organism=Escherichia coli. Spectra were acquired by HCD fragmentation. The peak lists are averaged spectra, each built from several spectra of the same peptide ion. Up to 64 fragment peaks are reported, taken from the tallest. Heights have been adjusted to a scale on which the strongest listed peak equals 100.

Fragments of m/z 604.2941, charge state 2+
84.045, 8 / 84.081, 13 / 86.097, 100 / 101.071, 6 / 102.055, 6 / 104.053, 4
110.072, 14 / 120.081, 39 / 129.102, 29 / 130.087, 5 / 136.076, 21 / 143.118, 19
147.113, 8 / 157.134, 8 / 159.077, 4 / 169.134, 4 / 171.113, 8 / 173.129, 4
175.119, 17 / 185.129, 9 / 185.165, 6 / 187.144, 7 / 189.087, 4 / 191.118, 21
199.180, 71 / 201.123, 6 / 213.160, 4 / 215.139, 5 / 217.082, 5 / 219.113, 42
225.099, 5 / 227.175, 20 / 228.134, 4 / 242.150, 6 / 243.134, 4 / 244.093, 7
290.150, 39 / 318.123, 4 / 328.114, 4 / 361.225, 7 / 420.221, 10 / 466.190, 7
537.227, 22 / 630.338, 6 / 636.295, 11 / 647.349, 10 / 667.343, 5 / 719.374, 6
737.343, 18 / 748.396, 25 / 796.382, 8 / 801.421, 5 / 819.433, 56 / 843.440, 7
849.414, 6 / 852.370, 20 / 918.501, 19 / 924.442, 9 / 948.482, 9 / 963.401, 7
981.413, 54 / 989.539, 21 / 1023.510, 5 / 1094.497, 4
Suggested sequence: LIEDTVAMC[+57.0215]R
P(correct): 99%
Molecular formula: C49H86N14O17S2
Bond coverage: 8 of 9
Taxon: Escherichia coli
Order not shown by the fragments: M8-C9
Annotation: 175.119 -> y1; 466.190 -> y3; 537.227 -> y4; 636.295 -> y5; 737.343 -> y6; 852.370 -> y7; 981.413 -> y8; 1094.497 -> y9; 227.175 -> b2; 318.123 -> y2-NH3; 963.401 -> y8-H2O; 199.180 -> a2; 84.045 -> Imm-E-H2O; 86.097 -> Imm-L/I; 102.055 -> Imm-E; 104.053 -> Imm-M